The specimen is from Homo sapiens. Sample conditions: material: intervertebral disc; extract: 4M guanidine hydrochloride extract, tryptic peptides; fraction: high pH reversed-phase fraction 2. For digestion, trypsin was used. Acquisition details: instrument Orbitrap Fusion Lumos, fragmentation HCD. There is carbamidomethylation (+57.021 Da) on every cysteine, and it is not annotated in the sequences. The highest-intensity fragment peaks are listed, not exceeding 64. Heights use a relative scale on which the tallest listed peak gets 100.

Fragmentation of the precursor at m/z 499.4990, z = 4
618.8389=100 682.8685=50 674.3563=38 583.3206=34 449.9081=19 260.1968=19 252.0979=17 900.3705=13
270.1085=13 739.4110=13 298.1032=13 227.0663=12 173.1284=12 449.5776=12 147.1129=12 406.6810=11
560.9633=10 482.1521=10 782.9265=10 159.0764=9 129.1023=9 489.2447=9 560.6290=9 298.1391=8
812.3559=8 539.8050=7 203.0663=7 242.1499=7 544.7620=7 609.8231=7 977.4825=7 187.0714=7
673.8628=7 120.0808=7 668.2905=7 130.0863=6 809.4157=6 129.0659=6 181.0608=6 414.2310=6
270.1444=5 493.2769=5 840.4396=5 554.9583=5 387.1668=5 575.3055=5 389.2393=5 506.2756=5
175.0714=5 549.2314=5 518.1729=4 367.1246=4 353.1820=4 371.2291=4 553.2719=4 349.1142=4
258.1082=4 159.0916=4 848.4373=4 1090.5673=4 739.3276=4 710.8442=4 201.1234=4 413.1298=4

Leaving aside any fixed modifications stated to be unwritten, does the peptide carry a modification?
Yes, the peptide bears deamidation on N2.

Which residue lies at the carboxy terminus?
K, that is, lysine.

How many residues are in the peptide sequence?
Length: 18 residues.

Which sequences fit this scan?
EN(+0.98)ADSLQASLRPHADELK
Certainty: probable, 95%

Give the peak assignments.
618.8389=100[y11 2+] 682.8685=50[y12 2+] 674.3563=38[y12-NH3 2+] 583.3206=34[y10 2+] 449.9081=19[?] 260.1968=19[y2] 252.0979=17[?] 900.3705=13[?]
270.1085=13[?] 739.4110=13[y13 2+] 298.1032=13[b3-H2O] 227.0663=12[b2-H2O] 173.1284=12[int SL-CO] 449.5776=12[?] 147.1129=12[y1] 406.6810=11[?]
560.9633=10[y15 3+ 13C] 482.1521=10[?] 782.9265=10[y14 2+] 159.0764=9[int AS] 129.1023=9[y1-H2O] 489.2447=9[?] 560.6290=9[y15 3+] 298.1391=8[?]
812.3559=8[?] 539.8050=7[y9 2+] 203.0663=7[int DS] 242.1499=7[int LQ] 544.7620=7[?] 609.8231=7[?] 977.4825=7[?] 187.0714=7[int N(+0.98)A]
673.8628=7[y12-H2O 2+] 120.0808=7[?] 668.2905=7[?] 130.0863=6[y1-NH3] 809.4157=6[y7] 129.0659=6[?] 181.0608=6[?] 414.2310=6[?]
270.1444=5[?] 493.2769=5[y13 3+] 840.4396=5[y15 2+] 554.9583=5[?] 387.1668=5[?] 575.3055=5[y5] 389.2393=5[y3] 506.2756=5[?]
175.0714=5[int DS-CO] 549.2314=5[?] 518.1729=4[b5] 367.1246=4[?] 353.1820=4[?] 371.2291=4[y3-H2O] 553.2719=4[?] 349.1142=4[?]
258.1082=4[?] 159.0916=4[?] 848.4373=4[?] 1090.5673=4[?] 739.3276=4[?] 710.8442=4[b13 2+] 201.1234=4[int SL] 413.1298=4[b4-H2O]